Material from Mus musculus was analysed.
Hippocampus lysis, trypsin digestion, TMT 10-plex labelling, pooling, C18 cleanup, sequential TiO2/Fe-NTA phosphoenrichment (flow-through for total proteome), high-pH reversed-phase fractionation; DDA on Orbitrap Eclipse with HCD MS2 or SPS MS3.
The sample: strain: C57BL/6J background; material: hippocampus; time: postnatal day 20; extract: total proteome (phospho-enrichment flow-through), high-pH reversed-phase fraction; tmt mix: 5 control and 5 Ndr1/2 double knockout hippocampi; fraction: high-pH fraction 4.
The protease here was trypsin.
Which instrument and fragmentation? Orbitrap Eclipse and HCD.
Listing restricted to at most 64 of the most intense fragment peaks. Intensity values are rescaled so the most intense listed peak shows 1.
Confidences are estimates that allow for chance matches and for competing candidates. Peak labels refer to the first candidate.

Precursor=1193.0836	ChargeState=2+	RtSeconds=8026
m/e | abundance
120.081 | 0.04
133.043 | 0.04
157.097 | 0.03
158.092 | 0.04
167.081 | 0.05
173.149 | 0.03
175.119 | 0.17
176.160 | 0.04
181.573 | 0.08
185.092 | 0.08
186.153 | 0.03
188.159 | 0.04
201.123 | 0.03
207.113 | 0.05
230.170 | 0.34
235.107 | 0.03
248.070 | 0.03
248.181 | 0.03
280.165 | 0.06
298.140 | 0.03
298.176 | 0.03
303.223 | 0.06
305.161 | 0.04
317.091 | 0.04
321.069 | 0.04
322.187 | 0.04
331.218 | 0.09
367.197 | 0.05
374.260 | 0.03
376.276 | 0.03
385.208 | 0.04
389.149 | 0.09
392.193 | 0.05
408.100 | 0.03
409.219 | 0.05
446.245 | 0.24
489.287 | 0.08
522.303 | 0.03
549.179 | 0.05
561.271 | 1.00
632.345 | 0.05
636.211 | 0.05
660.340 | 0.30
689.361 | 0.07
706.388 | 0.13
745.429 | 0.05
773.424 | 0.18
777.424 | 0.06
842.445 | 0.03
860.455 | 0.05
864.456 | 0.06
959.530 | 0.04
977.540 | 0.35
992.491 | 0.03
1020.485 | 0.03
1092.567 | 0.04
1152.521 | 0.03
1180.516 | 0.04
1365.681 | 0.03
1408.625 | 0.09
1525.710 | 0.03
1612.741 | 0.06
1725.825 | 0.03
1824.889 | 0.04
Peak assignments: 175.119 -> y1 | 322.187 -> y2 | 409.219 -> y3 | 522.303 -> y4 | 706.388 -> y6 | 777.424 -> y7 | 864.456 -> y8 | 977.540 -> y9 | 1092.567 -> y10 | 1365.681 -> y12 | 1525.710 -> y13 | 1612.741 -> y14 | 1725.825 -> y15 | 1824.889 -> y16 | 331.218 -> b1 | 446.245 -> b2 | 561.271 -> b3 | 660.340 -> b4 | 773.424 -> b5 | 860.455 -> b6 | 1020.485 -> b7 | 1180.516 -> b8 | 1408.625 -> b10 | 158.092 -> y1-NH3 | 305.161 -> y2-NH3 | 392.193 -> y3-NH3 | 689.361 -> y6-NH3 | 959.530 -> y9-H2O | 842.445 -> b6-H2O | 303.223 -> a1 | 632.345 -> a4 | 745.429 -> a5 | 992.491 -> a7 | 1152.521 -> a8 | 157.097 -> int(PS-CO) | 167.081 -> int(PS-H2O) | 185.092 -> int(PS) | 201.123 -> int(IS) | 207.113 -> int(SF-CO) | 235.107 -> int(SF) | 248.070 -> int(SC(cam)) | 280.165 -> int(PSI-H2O) | 298.176 -> int(PSI) | 321.069 -> int(C(cam)C(cam)) | 385.208 -> int(PSIS) | 389.149 -> int(C(cam)LD) | 408.100 -> int(SC(cam)C(cam)) | 549.179 -> int(C(cam)C(cam)LD) | 120.081 -> Imm-F | 133.043 -> Imm-C(cam) | 230.170 -> tag ion
Proposed sequence: (tmt)-TDDVISC(cam)C(cam)LDLSAPSISFR
Confidence: 99%
Modifications: a TMT 6/10/11-plex tag on the N-terminus, carbamidomethylation on C7 and carbamidomethylation on C8
Calculated mass: 2384.1555 Da
Explained intensity: 89%
Source protein: Ryanodine receptor 2 (Ryr2, E9Q401)
Location: 751-769
Order not fixed by the main ion series: P14-S15